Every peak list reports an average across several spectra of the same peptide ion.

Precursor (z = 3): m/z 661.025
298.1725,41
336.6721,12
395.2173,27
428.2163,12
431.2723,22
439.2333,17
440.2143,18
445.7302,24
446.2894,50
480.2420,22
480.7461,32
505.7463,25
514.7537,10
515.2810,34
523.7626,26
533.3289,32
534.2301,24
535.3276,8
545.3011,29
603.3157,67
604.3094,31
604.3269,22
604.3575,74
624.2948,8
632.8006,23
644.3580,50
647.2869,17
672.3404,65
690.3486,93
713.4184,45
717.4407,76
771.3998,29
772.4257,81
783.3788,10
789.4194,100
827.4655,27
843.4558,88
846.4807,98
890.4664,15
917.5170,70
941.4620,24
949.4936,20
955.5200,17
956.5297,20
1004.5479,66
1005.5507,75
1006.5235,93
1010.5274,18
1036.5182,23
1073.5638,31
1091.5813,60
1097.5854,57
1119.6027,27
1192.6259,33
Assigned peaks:
446.2894,y4
533.3289,y5 +S
604.3575,y6 +A
717.4407,y7 +L
846.4807,y8 +E
917.5170,y9 +A
1004.5479,y10 +S
1091.5813,y11 +S
1192.6259,y12 +T
603.3157,b6
690.3486,b7 +S
789.4194,b8 +V
890.4664,b9 +T
445.7302,b9++
632.8006,b13++
1073.5638,y11-H2O
672.3404,b7-H2O
336.6721,b7-H2O++
771.3998,b8-H2O
480.2420,b10-H2O++
523.7626,b11-H2O++
604.3094,b6 13C
604.3269,b6 13C
1005.5507,y10 13C
Peptide candidates: {"HTLPPGSVTSSAELASSVLK": "99%"}
Mods: none
Backbone bonds with an ion: 11 of 19

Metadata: This one is from Zea mays. Fragmentation: CID.